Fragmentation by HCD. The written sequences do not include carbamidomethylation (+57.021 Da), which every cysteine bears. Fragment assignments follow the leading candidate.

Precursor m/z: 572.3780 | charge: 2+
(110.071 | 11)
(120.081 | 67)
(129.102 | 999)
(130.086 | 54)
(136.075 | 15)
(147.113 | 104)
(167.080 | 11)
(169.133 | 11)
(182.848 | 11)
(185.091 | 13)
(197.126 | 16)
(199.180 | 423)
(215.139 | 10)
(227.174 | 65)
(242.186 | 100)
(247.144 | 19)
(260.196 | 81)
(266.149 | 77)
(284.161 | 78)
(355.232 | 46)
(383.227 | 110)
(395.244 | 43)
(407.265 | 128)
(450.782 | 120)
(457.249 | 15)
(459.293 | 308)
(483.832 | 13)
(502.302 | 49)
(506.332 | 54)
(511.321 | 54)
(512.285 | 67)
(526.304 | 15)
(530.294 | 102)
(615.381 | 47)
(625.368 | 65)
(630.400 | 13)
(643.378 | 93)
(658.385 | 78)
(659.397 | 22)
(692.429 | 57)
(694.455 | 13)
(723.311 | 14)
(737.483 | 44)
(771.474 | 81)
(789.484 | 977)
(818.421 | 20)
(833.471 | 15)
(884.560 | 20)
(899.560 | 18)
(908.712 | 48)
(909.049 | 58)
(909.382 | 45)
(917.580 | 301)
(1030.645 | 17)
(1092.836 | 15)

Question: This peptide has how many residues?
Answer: The peptide is 10 residues long.

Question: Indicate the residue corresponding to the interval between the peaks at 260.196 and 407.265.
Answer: The gap amounts to 147.069; the matching residue is phenylalanine (F) at residue mass 147.068.

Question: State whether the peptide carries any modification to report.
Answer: Nope.

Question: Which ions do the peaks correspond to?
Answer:
* 120.081 = imm F
* 129.102 = y1-18
* 130.086 = y1-17
* 147.113 = y1
* 167.080 = internal-PS-18
* 185.091 = internal-PS
* 199.180 = a2
* 227.174 = b2
* 242.186 = y2-18
* 247.144 = internal-VF
* 260.196 = y2
* 266.149 = internal-PSV-18
* 284.161 = internal-PSV
* 383.227 = internal-PSVV
* 395.244 = y7^2+
* 407.265 = y3
* 450.782 = y8-17^2+
* 459.293 = y8^2+
* 506.332 = y4
* 530.294 = internal-PSVVF
* 643.378 = internal-PSVVFL
* 692.429 = y6
* 737.483 = b7
* 771.474 = y7-18
* 789.484 = y7
* 884.560 = b8
* 899.560 = y8-18
* 917.580 = y8

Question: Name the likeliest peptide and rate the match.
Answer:
- LIKPSVVFLK [0.99]

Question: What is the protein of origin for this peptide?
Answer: Bis(5'-adenosyl)-triphosphatase (FHIT, P49789), residues 9 to 18.

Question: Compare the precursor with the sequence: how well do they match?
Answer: The calculated m/z comes out at 572.3786, for an error of -1.1 ppm.